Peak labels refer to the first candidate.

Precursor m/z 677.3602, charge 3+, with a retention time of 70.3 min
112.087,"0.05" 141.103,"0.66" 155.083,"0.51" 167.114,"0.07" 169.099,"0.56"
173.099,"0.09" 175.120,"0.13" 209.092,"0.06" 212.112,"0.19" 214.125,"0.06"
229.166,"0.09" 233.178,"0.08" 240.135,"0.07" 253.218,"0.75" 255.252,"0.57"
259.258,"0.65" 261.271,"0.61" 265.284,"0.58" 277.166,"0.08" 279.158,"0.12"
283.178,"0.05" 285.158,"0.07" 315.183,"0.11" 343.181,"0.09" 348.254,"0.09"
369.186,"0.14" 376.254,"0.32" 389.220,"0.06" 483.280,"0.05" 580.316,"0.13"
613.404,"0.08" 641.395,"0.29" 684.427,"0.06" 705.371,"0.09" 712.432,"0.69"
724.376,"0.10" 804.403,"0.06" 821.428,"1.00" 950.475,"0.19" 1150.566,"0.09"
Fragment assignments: 175.120: y(1), 580.316: y(6), 724.376: y(8), 821.428: y(9), 950.475: y(10), 1150.566: y(12), 376.254: b(1), 641.395: b(4), 712.432: b(5), 804.403: y(9)-NH3, 348.254: a(1), 613.404: a(4), 240.135: int PAA, 112.087: imm(R-NH3)
Best candidate: (tmtpro)-APPAAPAAEEPGSPGGPPR - 0.99
Formula: C83[13C]7H141N23[15N]2O28
Theoretical neutral mass: 2029.0553 Da
Error: +1.7 ppm
Explained intensity: 34%
Bond coverage: 9 of 18
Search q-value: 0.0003
Order taken from the database: P2-A4, P6-A7, A8-E9, G12-S13, P14-P18

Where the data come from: Sample species: Cricetulus griseus. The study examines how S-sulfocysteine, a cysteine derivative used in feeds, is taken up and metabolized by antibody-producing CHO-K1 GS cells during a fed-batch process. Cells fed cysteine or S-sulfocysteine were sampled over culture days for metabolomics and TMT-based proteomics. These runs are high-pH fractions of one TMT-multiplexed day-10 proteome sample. Experimental condition: run type: fraction series; strain: CHO-K1 GS; material: cells; extract: tryptic peptides, high pH reversed-phase fraction; fraction: fraction 1. Proteolytic enzyme: trypsin. These spectra were measured on timsTOF Pro.